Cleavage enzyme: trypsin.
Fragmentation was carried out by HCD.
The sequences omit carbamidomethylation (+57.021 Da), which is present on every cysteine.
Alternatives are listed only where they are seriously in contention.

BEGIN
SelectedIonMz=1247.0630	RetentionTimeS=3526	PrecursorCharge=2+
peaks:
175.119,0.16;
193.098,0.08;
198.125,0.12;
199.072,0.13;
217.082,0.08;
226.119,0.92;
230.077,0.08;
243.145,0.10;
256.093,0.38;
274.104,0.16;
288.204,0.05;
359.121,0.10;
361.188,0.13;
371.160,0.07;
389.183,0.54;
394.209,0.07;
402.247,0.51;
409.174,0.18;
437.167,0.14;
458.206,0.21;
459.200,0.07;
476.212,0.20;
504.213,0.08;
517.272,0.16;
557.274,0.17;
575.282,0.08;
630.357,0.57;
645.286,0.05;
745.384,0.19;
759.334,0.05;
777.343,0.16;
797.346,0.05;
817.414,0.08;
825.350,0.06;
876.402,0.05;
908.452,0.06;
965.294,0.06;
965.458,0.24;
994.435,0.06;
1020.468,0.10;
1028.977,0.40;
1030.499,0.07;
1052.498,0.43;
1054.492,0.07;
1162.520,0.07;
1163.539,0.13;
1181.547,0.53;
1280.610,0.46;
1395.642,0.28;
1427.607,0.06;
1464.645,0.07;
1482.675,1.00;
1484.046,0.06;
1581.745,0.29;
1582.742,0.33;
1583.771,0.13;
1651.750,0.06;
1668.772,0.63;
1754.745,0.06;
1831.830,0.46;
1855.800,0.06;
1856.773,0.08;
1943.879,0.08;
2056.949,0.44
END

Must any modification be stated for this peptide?
The answer is no.

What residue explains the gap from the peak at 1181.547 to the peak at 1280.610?
The gap comes to 99.063. The residue that fits is valine (V), residue mass 99.068.

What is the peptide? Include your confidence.
  DTGYPQYSVSDVESGYDIDNIR | 99%

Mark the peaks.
[(175.119, "y1 +R"), (288.204, "y2 +I"), (402.247, "y3 +N"), (517.272, "y4 +D"), (630.357, "y5 +I"), (745.384, "y6 +D"), (908.452, "y7 +Y"), (1052.498, "y9 +SG"), (1181.547, "y10 +E"), (1280.610, "y11 +V"), (1395.642, "y12 +D"), (1482.675, "y13 +S"), (1581.745, "y14 +V"), (1668.772, "y15 +S"), (1831.830, "y16 +Y"), (2056.949, "y18 +PQ"), (1028.977, "y18++"), (217.082, "b2 +DT"), (274.104, "b3 +G"), (437.167, "b4 +Y"), (825.350, "b7 +PQY"), (1163.539, "y10-H2O"), (1464.645, "y13-H2O"), (1651.750, "y15-NH3"), (1020.468, "y18-NH3++"), (199.072, "b2-H2O"), (256.093, "b3-H2O"), (409.174, "a4"), (797.346, "a7"), (198.125, "internal PQ-CO"), (226.119, "internal PQ"), (230.077, "internal DN"), (389.183, "internal YPQ"), (476.212, "internal PQYS"), (575.282, "internal PQYSV"), (1582.742, "y14 13C")]

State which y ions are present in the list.
y1, y2, y3, y4, y5, y6, y7, y9, y10, y11, y12, y13, y14, y15, y16 and y18.

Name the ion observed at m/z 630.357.
Ion: y5. m/z: 630.357. Corresponds to the last 5 residues (IDNIR), charge 1+.

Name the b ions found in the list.
b2, b3, b4 and b7.

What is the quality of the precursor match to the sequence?
The mass error is +5.4 ppm, as the calculated m/z is 1247.0562.